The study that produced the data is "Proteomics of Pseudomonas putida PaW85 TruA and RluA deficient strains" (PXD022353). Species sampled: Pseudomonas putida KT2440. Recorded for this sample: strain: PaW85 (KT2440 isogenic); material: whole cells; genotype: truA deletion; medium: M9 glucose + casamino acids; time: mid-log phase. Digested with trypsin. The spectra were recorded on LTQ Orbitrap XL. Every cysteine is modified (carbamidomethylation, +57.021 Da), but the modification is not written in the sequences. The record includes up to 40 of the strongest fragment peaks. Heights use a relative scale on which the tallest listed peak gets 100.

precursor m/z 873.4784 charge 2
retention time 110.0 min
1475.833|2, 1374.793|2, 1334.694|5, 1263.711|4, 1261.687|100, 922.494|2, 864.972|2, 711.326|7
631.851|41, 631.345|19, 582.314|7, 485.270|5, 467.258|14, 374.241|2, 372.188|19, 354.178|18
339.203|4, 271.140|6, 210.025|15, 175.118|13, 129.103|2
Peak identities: 1261.687: y11+; 631.345: y11++; 372.188: b4+; 354.178: b4-H2O+; 467.258: b5-H2O+; 175.118: y1+; 582.314: b6+; 271.140: b3+; 485.270: b5+; 864.972: parent-NH3++; 1475.833: y13+; 922.494: y8+
Candidate sequences:
1) AAQTLPNKTFIVATDR - 90%
Modified residues: none | Molecular formula: C77H128N22O24 | Precursor mass error: -2.8 ppm | Intensity explained: 72% | Backbone bonds with an ion: 6 of 15 | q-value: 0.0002 | Protein: Quinolinate synthase (nadA, A5VZW1)